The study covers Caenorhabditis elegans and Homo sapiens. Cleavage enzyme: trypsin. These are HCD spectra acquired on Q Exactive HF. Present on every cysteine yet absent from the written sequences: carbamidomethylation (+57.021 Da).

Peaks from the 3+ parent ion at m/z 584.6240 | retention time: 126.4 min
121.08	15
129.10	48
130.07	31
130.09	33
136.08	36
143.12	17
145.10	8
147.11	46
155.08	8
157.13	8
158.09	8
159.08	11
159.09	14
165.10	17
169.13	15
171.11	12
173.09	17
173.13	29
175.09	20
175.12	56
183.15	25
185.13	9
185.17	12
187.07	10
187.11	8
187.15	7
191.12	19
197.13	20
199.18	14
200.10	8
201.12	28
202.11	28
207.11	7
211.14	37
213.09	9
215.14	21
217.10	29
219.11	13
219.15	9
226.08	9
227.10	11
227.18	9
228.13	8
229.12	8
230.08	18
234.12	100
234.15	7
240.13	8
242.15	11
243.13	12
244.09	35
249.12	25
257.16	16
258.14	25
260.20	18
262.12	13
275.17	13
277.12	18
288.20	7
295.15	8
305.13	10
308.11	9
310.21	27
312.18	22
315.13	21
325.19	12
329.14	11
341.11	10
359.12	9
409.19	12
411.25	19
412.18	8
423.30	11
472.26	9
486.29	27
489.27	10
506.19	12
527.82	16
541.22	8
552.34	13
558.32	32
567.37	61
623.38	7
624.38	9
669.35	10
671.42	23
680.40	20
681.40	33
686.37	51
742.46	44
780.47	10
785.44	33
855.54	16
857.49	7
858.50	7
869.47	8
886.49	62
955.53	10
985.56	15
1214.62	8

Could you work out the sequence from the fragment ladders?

In neutral form, the 3+ precursor at m/z 584.6240 has a mass of 1750.850 Da.

We read the y series from the C-terminus, starting from water plus a proton (19.018):
y1 175.12: +156.10 = R
y2 312.18: +137.06 = H
y3 411.25: +99.07 = V
y4 558.32: +147.07 = F
y5 686.37: +128.05 = Q
y6 785.44: +99.07 = V
y7 886.49: +101.05 = T
y8 985.56: +99.07 = V
y10 1214.62: +229.06 = perhaps D + N (order unknown)
What remains between the final y ion and the whole peptide (MH+)? 537.24 = an unread stretch

b ladder from the N-terminus, baseline proton = 1.007:
b2 262.12: +261.11 = perhaps F + N (order unknown)
b3 409.19: +147.07 = F

From b 409.19, y 1214.62 and the neutral mass: 129.05 = E

What the steps support is (261.11 Da)FE(229.06 Da)VTVQFVHR; they leave the rest open.

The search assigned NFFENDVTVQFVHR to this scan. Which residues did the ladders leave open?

- NF: calculated 261.111, observed 261.11
- ND: calculated 229.070, observed 229.06
Calculated mass 1750.843 Da; observed 1750.850 Da.

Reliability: almost certain
Peak identities:
175.12: y1 +R
312.18: y2 +H
411.25: y3 +V
558.32: y4 +F
686.37: y5 +Q
785.44: y6 +V
886.49: y7 +T
985.56: y8 +V
1214.62: y10 +ND
262.12: b2 +NF
409.19: b3 +F
158.09: y1-NH3
295.15: y2-NH3
669.35: y5-NH3
869.47: y7-NH3
234.12: a2
329.14: internal-NDV
341.11: internal-END-H2O
359.12: internal-END
506.19: internal-FEND